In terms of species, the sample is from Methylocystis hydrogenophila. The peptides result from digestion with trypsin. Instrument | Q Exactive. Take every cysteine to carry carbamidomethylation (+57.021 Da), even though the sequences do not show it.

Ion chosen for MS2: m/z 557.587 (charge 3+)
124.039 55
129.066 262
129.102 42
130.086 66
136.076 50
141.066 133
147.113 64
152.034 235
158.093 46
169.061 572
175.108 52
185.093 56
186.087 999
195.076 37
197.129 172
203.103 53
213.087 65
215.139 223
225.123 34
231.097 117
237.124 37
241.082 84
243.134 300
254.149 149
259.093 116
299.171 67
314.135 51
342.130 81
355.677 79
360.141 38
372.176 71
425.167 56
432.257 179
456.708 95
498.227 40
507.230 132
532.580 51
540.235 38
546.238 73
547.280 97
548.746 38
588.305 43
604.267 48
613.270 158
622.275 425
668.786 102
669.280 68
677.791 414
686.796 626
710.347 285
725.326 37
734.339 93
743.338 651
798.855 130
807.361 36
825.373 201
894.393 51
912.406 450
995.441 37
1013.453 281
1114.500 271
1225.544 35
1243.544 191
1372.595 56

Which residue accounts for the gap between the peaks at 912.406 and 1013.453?
That is a gap of 101.047, so it matches threonine (T) (residue mass 101.048).

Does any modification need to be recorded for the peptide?
Nope.

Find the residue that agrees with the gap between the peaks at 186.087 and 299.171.
The gap is 113.084, which matches leucine or isoleucine (L/I), residue mass 113.084.

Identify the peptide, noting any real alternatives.
GQIEETTSDYDREK
ID confidence: very high, 99%
Close rivals: nothing close

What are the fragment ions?
147.113 y1 +K, 432.257 y3 +RE, 547.280 y4 +D, 710.347 y5 +Y, 355.677 y5++, 825.373 y6 +D, 912.406 y7 +S, 456.708 y7++, 1013.453 y8 +T, 507.230 y8++, 1114.500 y9 +T, 1243.544 y10 +E, 622.275 y10++, 1372.595 y11 +E, 686.796 y11++, 743.338 y12++ +I, 807.361 y13++ +Q, 186.087 b2 +GQ, 299.171 b3 +I, 129.102 y1-H2O, 130.086 y1-NH3, 894.393 y7-H2O, 995.441 y8-H2O, 498.227 y8-H2O++, 548.746 y9-H2O++, 1225.544 y10-H2O, 613.270 y10-H2O++, 677.791 y11-H2O++, 734.339 y12-H2O++, 798.855 y13-NH3++, 169.061 b2-NH3, 540.235 b5-NH3, 158.093 a2, 175.108 int TT-CO, 185.093 int TT-H2O, 203.103 int TT, 213.087 int ET-H2O, 215.139 int IE-CO, 225.123 int IE-H2O, 231.097 int ET, 241.082 int EE-H2O, 243.134 int IE, 259.093 int EE, 342.130 int EET-H2O, 360.141 int EET, 372.176 int IEE, 136.076 immonium Y

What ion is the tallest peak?
The m/z 186.087 peak is b2, meaning the first 2 residues (GQ), charge 1+.

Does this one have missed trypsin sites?
The number of missed sites is 1: after R12.